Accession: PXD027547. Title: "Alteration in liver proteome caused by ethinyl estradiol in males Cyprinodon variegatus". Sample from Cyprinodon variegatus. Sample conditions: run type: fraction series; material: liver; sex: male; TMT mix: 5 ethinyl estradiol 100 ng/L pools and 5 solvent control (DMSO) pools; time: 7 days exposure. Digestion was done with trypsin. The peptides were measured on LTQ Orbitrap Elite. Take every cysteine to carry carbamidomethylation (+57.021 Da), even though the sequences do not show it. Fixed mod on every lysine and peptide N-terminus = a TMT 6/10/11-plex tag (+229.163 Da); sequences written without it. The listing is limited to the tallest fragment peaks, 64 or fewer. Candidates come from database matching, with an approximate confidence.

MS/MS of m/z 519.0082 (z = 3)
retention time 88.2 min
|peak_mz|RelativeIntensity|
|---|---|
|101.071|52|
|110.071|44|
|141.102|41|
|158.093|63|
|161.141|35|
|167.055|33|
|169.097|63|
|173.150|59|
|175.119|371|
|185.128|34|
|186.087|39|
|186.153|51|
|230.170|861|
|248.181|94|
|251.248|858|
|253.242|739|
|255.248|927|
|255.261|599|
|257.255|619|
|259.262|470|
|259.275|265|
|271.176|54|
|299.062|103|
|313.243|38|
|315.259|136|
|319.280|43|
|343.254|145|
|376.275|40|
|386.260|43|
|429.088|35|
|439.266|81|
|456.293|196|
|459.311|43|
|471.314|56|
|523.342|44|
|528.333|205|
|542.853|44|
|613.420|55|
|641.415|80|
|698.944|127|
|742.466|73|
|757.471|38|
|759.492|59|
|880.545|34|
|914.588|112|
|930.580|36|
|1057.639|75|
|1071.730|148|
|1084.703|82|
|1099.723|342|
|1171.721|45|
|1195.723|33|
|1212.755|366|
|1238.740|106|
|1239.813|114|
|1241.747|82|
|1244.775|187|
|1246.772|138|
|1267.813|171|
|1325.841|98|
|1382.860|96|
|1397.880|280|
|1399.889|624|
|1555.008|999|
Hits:
1. IQGITKPAIR [0.99]
PTMs: only the fixed ones; Molecular formula: C65[13C]8H129N17[15N]2O17; Monoisotopic mass: 1554.0023 Da; Precursor mass error: +0.3 ppm; Intensity explained: 40%; Specificity: one end was not made by the enzyme
Fragment ions: 175.119 (y1), 456.293 (y4), 914.588 (y6), 1084.703 (y8), 542.853 (y8^2), 1212.755 (y9), 343.254 (b1), 471.314 (b2), 528.333 (b3), 641.415 (b4), 742.466 (b5), 1099.723 (b6), 1267.813 (b8), 158.093 (y1-17), 271.176 (y2-17), 439.266 (y4-17), 1195.723 (y9-17), 315.259 (a1), 613.420 (a4), 1071.730 (a6), 1239.813 (a8), 1555.008 (parent), 101.071 (Imm-Q), 230.170 (tag ion)